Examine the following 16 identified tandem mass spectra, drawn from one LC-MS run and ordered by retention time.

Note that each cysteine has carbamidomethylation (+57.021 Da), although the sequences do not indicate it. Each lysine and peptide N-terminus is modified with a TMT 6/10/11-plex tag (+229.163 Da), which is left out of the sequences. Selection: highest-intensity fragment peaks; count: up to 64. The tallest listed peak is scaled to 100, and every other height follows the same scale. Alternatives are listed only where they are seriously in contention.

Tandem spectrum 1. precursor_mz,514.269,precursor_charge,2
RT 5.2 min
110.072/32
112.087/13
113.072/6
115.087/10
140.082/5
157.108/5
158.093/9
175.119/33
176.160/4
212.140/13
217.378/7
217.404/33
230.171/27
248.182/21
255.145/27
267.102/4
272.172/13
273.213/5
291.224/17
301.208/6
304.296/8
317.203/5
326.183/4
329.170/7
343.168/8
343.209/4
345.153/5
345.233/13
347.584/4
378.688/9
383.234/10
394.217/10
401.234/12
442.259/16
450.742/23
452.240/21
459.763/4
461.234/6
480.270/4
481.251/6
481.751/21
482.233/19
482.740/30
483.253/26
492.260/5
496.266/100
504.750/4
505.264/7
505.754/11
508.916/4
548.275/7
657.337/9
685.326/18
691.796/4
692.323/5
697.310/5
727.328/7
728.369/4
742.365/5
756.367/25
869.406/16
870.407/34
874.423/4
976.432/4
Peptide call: ACSHAPR
Certainty: 0.99
Assignments: 175.119 [y1]; 110.072 [imm H]; 255.145 [y2-NH3]; 230.171 [whole tag]; 756.367 [b5]; 685.326 [b4]; 272.172 [y2]; 112.087 [imm R-NH3]; 505.754 [precursor-NH3 2+]; 158.093 [y1-NH3]; 378.688 [b5 2+]; 657.337 [a4]; 343.168 [b4 2+]; 727.328 [y6]; 505.264 [precursor-H2O 2+]; 548.275 [b3]; 301.208 [b1]; 461.234 [b2]; 157.108 [y1-H2O]; 273.213 [a1]; 480.270 [y4]; 343.209 [y3]; 728.369 [a5]; 326.183 [y3-NH3]

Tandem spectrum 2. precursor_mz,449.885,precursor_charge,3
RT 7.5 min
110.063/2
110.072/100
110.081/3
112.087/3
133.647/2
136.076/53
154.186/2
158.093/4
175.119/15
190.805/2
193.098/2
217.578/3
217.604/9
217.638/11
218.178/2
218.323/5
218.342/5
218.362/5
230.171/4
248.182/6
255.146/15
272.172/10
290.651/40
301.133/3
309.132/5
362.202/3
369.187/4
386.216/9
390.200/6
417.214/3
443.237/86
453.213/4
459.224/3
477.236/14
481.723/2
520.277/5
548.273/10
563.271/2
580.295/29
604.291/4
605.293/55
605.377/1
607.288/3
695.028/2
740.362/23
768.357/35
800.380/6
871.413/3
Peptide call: CSAGYHGNPR
Certainty: 0.99
Assignments: 110.072 [imm H]; 443.237 [y4]; 605.293 [b4]; 136.076 [imm Y]; 290.651 [y5 2+]; 768.357 [b5]; 580.295 [y5]; 740.362 [a5]; 175.119 [y1]; 255.146 [y2-NH3]; 477.236 [b2]; 272.172 [y2]; 548.273 [b3]; 386.216 [y3]; 390.200 [b1]; 800.380 [y7]; 520.277 [a3]; 309.132 [int(HGN)]; 230.171 [whole tag]; 453.213 [b6 2+]; 369.187 [y3-NH3]; 158.093 [y1-NH3]; 871.413 [y8]; 112.087 [imm R-NH3]; 459.224 [b2-H2O]; 362.202 [a1]; 563.271 [y5-NH3]; 481.723 [b7 2+]

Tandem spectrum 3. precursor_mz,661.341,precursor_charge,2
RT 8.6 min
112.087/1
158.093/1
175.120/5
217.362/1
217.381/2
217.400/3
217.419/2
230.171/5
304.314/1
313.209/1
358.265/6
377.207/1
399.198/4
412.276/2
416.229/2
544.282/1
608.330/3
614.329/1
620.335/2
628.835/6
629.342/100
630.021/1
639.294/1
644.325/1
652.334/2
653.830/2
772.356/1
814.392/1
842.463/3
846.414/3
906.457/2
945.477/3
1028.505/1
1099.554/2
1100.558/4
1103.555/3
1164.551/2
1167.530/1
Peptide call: M(ox)VSQSQPGSR
Certainty: 0.90
Assignments: 629.342 [precursor-CH4SO 2+]; 230.171 [whole tag]; 175.120 [y1]; 399.198 [y4-NH3]; 842.463 [b6-CH4SO]; 945.477 [y9]; 846.414 [y8]; 416.229 [y4]; 906.457 [b6]; 412.276 [b2-CH4SO]; 652.334 [precursor-H2O 2+]; 377.207 [b1]; 112.087 [imm R-NH3]; 158.093 [y1-NH3]; 544.282 [y5]

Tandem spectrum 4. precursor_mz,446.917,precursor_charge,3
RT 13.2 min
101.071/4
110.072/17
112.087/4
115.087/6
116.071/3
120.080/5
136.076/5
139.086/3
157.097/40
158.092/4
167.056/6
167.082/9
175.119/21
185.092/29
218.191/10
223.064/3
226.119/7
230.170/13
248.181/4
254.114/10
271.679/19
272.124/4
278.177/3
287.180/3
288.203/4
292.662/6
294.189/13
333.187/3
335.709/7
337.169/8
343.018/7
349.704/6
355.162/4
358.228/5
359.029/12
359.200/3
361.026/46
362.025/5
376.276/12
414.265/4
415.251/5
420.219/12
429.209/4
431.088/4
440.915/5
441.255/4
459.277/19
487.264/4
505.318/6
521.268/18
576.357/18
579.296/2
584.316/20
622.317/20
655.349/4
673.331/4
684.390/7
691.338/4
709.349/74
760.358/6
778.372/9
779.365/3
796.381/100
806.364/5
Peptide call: QTPQAPQSPR
Certainty: 0.90
Assignments: 175.119 [y1]; 584.316 [y5]; 459.277 [b2]; 230.170 [whole tag]; 684.390 [b4]; 292.662 [y5 2+]; 440.915 [precursor-H2O 3+]; 358.228 [b1]; 101.071 [imm Q]; 112.087 [imm R-NH3]; 487.264 [y4]; 158.092 [y1-NH3]; 655.349 [y6]; 359.200 [y3]

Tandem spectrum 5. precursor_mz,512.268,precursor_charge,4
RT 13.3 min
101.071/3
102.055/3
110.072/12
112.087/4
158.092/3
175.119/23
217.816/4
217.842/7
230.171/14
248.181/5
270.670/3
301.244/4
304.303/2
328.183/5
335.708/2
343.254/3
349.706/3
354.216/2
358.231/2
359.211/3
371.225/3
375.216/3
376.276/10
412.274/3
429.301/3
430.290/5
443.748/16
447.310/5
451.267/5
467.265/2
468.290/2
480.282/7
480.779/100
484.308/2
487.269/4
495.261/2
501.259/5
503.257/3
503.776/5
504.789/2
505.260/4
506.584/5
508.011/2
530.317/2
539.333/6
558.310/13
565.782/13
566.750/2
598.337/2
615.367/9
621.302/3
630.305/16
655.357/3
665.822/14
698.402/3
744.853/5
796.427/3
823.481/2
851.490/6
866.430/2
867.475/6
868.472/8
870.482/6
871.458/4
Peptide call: LSQGTAEEDHGCRK
Certainty: 0.99
Assignments: 443.748 [y5 2+]; 630.305 [y8 2+]; 230.171 [whole tag]; 665.822 [y9 2+]; 565.782 [y7 2+]; 110.072 [imm H]; 376.276 [y1]; 615.367 [b4]; 430.290 [b2]; 744.853 [y11 2+]; 501.259 [y6 2+]; 112.087 [imm R-NH3]; 102.055 [imm E]; 343.254 [b1]; 621.302 [y8-H2O 2+]; 375.216 [y4 2+]; 698.402 [b5-H2O]; 101.071 [imm Q]; 412.274 [b2-H2O]; 508.011 [precursor-NH3 4+]; 598.337 [b4-NH3]

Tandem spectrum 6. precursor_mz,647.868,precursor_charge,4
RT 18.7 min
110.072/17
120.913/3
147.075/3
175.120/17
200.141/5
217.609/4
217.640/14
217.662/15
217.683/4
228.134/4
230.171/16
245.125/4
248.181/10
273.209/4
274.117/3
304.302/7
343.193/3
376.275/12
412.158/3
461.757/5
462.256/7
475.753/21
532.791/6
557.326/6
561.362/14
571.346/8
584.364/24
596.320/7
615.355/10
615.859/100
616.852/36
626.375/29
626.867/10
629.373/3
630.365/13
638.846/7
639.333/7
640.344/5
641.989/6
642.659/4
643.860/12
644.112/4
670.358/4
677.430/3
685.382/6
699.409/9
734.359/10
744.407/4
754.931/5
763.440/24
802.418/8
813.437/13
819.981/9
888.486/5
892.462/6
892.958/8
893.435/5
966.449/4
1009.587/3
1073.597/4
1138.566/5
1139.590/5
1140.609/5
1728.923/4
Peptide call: QAQQQHIQQQGTRPPGLSK
Certainty: 0.99
Assignments: 626.375 [y10-H2O 2+]; 763.440 [y12 2+]; 475.753 [b6 2+]; 110.072 [imm H]; 230.171 [whole tag]; 813.437 [b5]; 376.275 [y1]; 626.867 [y10-NH3 2+]; 699.409 [y11 2+]; 819.981 [y13 2+]; 571.346 [y9 2+]; 596.320 [b8 2+]; 685.382 [b4]; 557.326 [b3]; 754.931 [y12-NH3 2+]; 744.407 [y18 3+]

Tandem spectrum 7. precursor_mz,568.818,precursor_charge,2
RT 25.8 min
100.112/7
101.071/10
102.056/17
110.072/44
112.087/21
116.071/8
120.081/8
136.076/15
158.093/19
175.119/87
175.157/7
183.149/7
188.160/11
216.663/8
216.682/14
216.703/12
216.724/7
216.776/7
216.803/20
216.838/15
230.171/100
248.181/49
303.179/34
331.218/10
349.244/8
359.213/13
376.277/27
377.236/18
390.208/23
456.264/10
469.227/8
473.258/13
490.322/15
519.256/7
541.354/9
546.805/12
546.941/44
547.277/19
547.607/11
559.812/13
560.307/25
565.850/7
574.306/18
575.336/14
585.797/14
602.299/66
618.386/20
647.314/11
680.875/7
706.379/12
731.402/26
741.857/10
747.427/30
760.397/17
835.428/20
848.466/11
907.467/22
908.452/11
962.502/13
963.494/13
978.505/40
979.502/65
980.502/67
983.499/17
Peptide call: FLQETNR
Certainty: 0.99
Assignments: 230.171 [whole tag]; 175.119 [y1]; 747.427 [b4]; 560.307 [precursor-NH3 2+]; 390.208 [y3]; 112.087 [imm R-NH3]; 618.386 [b3]; 158.093 [y1-NH3]; 377.236 [b1]; 102.056 [imm E]; 760.397 [y6]; 490.322 [b2]; 559.812 [precursor-H2O 2+]; 962.502 [b6]; 848.466 [b5]; 647.314 [y5]; 101.071 [imm Q]; 349.244 [a1]; 120.081 [imm F]; 519.256 [y4]

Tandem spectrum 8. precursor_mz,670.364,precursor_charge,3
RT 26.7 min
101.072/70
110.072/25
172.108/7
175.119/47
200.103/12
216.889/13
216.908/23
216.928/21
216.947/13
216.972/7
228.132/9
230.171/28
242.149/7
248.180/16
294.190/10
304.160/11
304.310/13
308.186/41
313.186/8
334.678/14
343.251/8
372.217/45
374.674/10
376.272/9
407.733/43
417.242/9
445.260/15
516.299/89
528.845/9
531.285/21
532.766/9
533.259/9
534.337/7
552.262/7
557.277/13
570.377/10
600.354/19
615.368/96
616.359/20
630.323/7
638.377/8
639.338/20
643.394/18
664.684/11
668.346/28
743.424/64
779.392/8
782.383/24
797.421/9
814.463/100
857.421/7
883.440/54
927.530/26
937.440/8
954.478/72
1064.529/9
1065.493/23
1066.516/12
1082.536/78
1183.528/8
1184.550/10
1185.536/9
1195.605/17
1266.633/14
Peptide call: SQAVQALQATNHNLER
Certainty: 0.99
Assignments: 814.463 [b6]; 615.368 [b4]; 516.299 [b3]; 1082.536 [y9]; 954.478 [y8]; 101.072 [imm Q]; 743.424 [b5]; 883.440 [y7]; 175.119 [y1]; 230.171 [whole tag]; 668.346 [y5]; 927.530 [b7]; 110.072 [imm H]; 782.383 [y6]; 1065.493 [y9-NH3]; 531.285 [y4]; 1195.605 [y10]; 445.260 [b2]; 334.678 [y5 2+]; 1266.633 [y11]; 200.103 [int(QA)]; 304.160 [y2]; 664.684 [precursor-NH3 3+]; 1064.529 [y9-H2O]; 228.132 [int(VQ)]; 417.242 [y3]; 797.421 [b6-NH3]; 533.259 [y9-NH3 2+]; 532.766 [y9-H2O 2+]; 313.186 [int(QAL)]; 937.440 [y8-NH3]; 172.108 [int(QA-CO)]; 242.149 [int(LQ)]

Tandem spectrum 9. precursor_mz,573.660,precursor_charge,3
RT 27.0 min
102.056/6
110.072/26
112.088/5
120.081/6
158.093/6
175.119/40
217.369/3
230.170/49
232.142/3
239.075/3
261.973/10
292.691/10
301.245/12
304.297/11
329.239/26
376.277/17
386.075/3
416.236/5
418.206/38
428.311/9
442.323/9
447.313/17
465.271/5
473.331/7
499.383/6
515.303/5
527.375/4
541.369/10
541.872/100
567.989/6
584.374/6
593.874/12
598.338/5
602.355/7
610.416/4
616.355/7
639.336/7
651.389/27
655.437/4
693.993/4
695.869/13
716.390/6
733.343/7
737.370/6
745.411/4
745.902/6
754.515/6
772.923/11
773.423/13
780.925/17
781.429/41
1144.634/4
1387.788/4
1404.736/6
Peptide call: VICNLKDNER
Certainty: 0.99
Assignments: 230.170 [whole tag]; 175.119 [y1]; 418.206 [y3]; 651.389 [b7 2+]; 329.239 [b1]; 773.423 [b9 2+ isotope]; 695.869 [y9 2+]; 593.874 [b6 2+]; 301.245 [a1]; 772.923 [b9 2+]; 442.323 [b2]; 602.355 [b3]; 639.336 [y8 2+]; 567.989 [precursor-NH3 3+]; 716.390 [b4]; 158.093 [y1-NH3]; 102.056 [imm E]; 112.088 [imm R-NH3]

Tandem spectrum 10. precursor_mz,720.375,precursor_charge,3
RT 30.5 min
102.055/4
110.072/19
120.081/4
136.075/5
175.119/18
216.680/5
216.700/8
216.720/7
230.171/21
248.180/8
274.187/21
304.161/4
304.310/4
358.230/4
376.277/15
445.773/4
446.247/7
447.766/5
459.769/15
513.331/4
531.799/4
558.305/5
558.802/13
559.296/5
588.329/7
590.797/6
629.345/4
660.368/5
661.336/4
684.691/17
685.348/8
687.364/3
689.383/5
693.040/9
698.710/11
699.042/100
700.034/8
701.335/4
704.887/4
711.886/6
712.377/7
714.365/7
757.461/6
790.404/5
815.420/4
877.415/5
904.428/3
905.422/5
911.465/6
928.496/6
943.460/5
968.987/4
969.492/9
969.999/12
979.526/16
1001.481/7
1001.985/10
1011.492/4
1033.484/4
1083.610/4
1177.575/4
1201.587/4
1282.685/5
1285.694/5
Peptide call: TDKDM(ox)DGYVSGLEVR
Certainty: 0.90
Assignments: 699.042 [precursor-CH4SO 3+]; 230.171 [whole tag]; 274.187 [y2]; 175.119 [y1]; 979.526 [y9]; 459.769 [b4 2+]; 714.365 [precursor-H2O 3+]; 446.247 [b2]; 590.797 [b6 2+]; 660.368 [y6]; 136.075 [imm Y]; 943.460 [b13 2+]; 102.055 [imm E]

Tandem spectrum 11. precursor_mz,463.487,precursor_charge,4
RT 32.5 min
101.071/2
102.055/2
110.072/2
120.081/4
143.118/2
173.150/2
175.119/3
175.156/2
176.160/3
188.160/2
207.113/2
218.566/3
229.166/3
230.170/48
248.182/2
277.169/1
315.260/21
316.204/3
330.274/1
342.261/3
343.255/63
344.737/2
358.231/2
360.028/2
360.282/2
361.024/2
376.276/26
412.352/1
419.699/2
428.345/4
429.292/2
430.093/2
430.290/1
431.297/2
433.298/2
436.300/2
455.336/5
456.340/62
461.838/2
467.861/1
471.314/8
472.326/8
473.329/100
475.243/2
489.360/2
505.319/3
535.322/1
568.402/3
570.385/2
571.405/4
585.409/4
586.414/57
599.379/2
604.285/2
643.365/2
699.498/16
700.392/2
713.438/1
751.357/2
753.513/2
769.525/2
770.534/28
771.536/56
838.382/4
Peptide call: LQQEDGISFEYHR
Certainty: 0.99
Assignments: 343.255 [b1]; 230.170 [whole tag]; 315.260 [a1]; 471.314 [b2]; 838.382 [y6]; 120.081 [imm F]; 175.119 [y1]; 475.243 [y3]; 102.055 [imm E]; 604.285 [y4]; 110.072 [imm H]; 101.071 [imm Q]; 599.379 [b3]; 419.699 [y6 2+]; 751.357 [y5]

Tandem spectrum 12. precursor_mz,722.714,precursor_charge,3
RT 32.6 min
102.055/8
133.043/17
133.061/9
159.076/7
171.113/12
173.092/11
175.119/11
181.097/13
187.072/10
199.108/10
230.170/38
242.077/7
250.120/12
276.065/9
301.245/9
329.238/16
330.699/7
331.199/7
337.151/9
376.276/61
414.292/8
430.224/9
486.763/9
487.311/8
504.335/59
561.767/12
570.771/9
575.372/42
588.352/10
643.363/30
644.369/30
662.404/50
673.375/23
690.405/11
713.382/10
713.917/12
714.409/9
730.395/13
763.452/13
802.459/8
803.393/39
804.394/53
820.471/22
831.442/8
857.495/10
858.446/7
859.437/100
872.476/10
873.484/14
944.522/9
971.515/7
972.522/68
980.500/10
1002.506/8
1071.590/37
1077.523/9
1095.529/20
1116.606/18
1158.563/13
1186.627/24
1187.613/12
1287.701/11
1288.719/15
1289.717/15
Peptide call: LNSEGELVDCGTSAQK
Certainty: 0.99
Assignments: 859.437 [b6]; 972.522 [b7]; 376.276 [y1]; 504.335 [y2]; 662.404 [y4]; 575.372 [y3]; 803.393 [y13-NH3 2+]; 230.170 [whole tag]; 1071.590 [b8]; 1186.627 [b9]; 673.375 [b4]; 820.471 [y6]; 1095.529 [y8]; 133.043 [imm C(cam)]; 730.395 [b5]; 763.452 [y5]; 187.072 [int(EG)]; 980.500 [y7]; 276.065 [int(DC)]; 944.522 [a7]; 1077.523 [y8-H2O]; 831.442 [a6]; 102.055 [imm E]; 802.459 [y6-H2O]; 487.311 [y2-NH3]; 159.076 [int(GT)]

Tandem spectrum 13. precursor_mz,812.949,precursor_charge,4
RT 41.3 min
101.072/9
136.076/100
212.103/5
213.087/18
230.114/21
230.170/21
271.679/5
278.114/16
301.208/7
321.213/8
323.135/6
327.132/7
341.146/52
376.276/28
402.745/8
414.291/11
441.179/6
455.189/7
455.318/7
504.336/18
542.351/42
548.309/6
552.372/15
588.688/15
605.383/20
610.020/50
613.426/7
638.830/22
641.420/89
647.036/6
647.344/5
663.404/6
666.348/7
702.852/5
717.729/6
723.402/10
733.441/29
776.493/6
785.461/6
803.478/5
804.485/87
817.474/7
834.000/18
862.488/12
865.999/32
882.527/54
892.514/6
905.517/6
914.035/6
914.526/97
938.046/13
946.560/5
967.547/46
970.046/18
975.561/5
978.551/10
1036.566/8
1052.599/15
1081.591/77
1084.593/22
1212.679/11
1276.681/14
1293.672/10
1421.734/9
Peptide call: AIQVYYNPDQPPKPGM(ox)IEGATQK
Certainty: 0.99
Assignments: 136.076 [imm Y]; 914.526 [y13 2+]; 641.420 [b4]; 804.485 [b5]; 1081.591 [b7]; 882.527 [y13-CH4SO 2+]; 341.146 [int(PDQ)]; 610.020 [y13 3+]; 967.547 [b6]; 542.351 [b3]; 865.999 [y12 2+]; 733.441 [y5]; 376.276 [y1]; 1084.593 [y16 2+]; 230.114 [int(TQ)]; 230.170 [whole tag]; 605.383 [y3]; 213.087 [int(PD)]; 970.046 [y14-NH3 2+]; 834.000 [y12-CH4SO 2+]; 504.336 [y2]; 278.114 [int(YN)]; 1052.599 [y16-CH4SO 2+]; 552.372 [int(PPK)]; 1276.681 [y10]; 862.488 [y6]; 1212.679 [y10-CH4SO]; 414.291 [b2]; 723.402 [y16 3+]; 978.551 [y14 2+]; 1293.672 [b9]; 101.072 [imm Q]; 1421.734 [b10]; 455.318 [int(PK)]; 455.189 [int(NPDQ)]; 301.208 [b1]; 817.474 [y11 2+]; 327.132 [int(YY)]; 613.426 [a4]; 905.517 [y13-H2O 2+]; 892.514 [int(PDQPPK)]; 441.179 [int(YYN)]; 776.493 [a5]; 212.103 [int(NP)]; 946.560 [y14-CH4SO 2+]; 975.561 [y7]

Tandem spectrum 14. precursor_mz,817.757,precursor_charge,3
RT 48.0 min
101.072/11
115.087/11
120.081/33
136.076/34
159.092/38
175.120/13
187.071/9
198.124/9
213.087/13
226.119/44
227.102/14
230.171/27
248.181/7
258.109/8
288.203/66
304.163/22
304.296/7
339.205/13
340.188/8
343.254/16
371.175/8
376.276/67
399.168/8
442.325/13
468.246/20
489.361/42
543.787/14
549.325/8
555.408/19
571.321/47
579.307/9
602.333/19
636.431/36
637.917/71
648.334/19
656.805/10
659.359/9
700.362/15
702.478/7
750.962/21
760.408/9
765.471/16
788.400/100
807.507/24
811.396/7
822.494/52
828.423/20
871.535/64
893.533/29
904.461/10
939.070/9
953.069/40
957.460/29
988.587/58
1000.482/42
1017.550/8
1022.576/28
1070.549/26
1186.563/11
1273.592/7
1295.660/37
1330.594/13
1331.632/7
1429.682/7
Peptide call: ESGVGEPDWSGVEAGEFLK
Certainty: 0.99
Assignments: 788.400 [b6]; 376.276 [y1]; 822.494 [y5]; 489.361 [y2]; 1000.482 [b8]; 159.092 [imm W]; 636.431 [y3]; 120.081 [imm F]; 893.533 [y6]; 1022.576 [y7]; 230.171 [whole tag]; 602.333 [b4]; 765.471 [y4]; 1186.563 [b9]; 659.359 [b5]; 760.408 [a6]; 399.168 [int(PDW)]; 258.109 [int(EAG)]; 1429.682 [b12]; 1273.592 [b10]
Probably mixed in: IVIFQSKPEIQYAPQLEQEPADLR (4+, m/z 818.46): 175.120 [y1]; 288.203 [y2]; 442.325 [b2]; 555.408 [b3]; 571.321 [y5]; 700.362 [y6]; 702.478 [b4]; 828.423 [y7]; 957.460 [y8]; 1070.549 [y9]; 1295.660 [y11]

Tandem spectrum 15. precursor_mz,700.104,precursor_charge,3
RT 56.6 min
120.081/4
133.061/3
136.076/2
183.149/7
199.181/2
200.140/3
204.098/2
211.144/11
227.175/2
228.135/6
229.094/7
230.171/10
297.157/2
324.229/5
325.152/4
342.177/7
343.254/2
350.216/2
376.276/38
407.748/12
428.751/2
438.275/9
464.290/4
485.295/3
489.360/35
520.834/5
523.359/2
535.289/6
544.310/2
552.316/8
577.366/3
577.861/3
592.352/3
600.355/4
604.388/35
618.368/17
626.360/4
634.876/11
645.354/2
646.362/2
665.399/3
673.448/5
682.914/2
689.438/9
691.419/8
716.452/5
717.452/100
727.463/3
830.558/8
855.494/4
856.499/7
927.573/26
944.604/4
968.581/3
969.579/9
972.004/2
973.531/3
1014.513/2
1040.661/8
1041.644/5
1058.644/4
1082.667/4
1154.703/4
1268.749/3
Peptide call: LTSSVPLLNNILDIK
Certainty: 0.99
Assignments: 376.276 [y1]; 489.360 [y2]; 604.388 [y3]; 927.573 [b7]; 618.368 [b4]; 230.171 [whole tag]; 438.275 [int(PLLN)]; 552.316 [int(PLLNN)]; 1040.661 [b8]; 830.558 [y5]; 342.177 [int(LNN)]; 324.229 [int(PLL)]; 1058.644 [y7]; 600.355 [b4-H2O]; 1154.703 [b9]; 944.604 [y6]; 464.290 [y6-NH3 2+]; 665.399 [int(PLLNNI)]; 1268.749 [b10]; 577.366 [y8-H2O 2+]; 577.861 [y8-NH3 2+]; 343.254 [b1]

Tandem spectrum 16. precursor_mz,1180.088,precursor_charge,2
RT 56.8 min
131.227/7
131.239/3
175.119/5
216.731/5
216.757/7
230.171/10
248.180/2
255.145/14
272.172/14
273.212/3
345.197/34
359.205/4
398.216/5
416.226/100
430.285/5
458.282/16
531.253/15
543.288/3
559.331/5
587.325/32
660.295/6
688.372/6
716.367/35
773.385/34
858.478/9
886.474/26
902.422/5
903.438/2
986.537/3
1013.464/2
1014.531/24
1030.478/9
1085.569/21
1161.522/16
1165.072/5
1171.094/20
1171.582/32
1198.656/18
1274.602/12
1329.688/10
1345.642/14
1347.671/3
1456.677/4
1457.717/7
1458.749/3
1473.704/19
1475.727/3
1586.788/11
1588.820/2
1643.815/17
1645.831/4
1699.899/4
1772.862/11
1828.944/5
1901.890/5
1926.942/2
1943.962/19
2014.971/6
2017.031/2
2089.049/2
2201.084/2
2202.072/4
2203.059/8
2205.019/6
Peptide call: DLEEGIQALMQELEDGSPR
Certainty: 0.99
Assignments: 416.226 [y4]; 716.367 [b4]; 773.385 [b5]; 345.197 [b1]; 1171.582 [precursor-NH3 2+]; 587.325 [b3]; 886.474 [b6]; 1014.531 [b7]; 1085.569 [b8]; 1171.094 [precursor-H2O 2+]; 1473.704 [y13]; 1943.962 [b15]; 1198.656 [b9]; 1643.815 [y15]; 458.282 [b2]; 1161.522 [y10]; 531.253 [y5]; 1345.642 [y12]; 272.172 [y2]; 255.145 [y2-NH3]; 1274.602 [y11]; 1772.862 [y16]; 1586.788 [b12]; 1329.688 [b10]; 230.171 [whole tag]; 858.478 [a6]; 1030.478 [y9]; 688.372 [a4]; 2014.971 [y18]; 660.295 [y6]; 430.285 [a2]; 559.331 [a3]; 902.422 [y8]; 1901.890 [y17]; 175.119 [y1]; 398.216 [y4-H2O]; 1456.677 [y13-NH3]; 359.205 [y3]; 986.537 [a7]; 1013.464 [y9-NH3]

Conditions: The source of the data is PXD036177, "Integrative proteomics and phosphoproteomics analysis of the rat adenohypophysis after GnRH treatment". Sampled organism(s): Rattus norvegicus. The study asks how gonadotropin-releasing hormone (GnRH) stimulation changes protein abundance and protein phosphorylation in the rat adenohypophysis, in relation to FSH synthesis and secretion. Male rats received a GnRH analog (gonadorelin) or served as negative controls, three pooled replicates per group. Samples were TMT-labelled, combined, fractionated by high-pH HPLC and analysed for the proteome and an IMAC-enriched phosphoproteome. Experimental condition: material: adenohypophysis; multiplexed conditions: negative control and GnRH (gonadorelin) treated. The digestion used trypsin. Fragmentation was carried out by HCD, with Q Exactive HF as the instrument.